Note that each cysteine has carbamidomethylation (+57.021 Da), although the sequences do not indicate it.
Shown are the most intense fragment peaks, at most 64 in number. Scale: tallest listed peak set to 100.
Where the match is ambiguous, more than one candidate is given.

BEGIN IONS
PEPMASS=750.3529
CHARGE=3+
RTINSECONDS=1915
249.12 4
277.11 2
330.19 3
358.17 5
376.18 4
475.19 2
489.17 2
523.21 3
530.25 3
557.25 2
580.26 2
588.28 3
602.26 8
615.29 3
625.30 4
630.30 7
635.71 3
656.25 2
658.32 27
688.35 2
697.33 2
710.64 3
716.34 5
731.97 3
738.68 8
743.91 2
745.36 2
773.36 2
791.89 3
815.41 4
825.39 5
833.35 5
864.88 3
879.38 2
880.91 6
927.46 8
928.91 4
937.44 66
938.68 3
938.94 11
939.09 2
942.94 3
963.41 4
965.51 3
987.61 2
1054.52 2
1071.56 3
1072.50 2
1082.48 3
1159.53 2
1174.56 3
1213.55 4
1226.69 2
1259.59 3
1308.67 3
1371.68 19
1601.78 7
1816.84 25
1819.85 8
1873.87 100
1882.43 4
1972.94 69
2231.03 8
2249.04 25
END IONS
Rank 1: EFVGGCDILVTMHQDGTLEK - 0.90
Modifications: only the fixed ones
Chemical formula: C96H153N25O33S2
Matched intensity: 67%
Bond coverage: 5 of 19
Species: Periconia digitata
Peak assignments: a(2) (249.12), b(2) (277.11), b(3)-H2O (358.17), b(3) (376.18), y(17)+++ (625.30), y(18)+++ (658.32), y(7)-NH3 (773.36), y(14)-NH3++ (791.89), y(17)-NH3++ (928.91), y(17)++ (937.44), b(10)-H2O (1072.50), y(10) (1159.53), y(12) (1371.68), y(16) (1816.84), y(17) (1873.87), y(18) (1972.94), parent (2249.04)

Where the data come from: The material is from Periconia digitata. enzyme=trypsin. MS instrument: timsTOF Pro.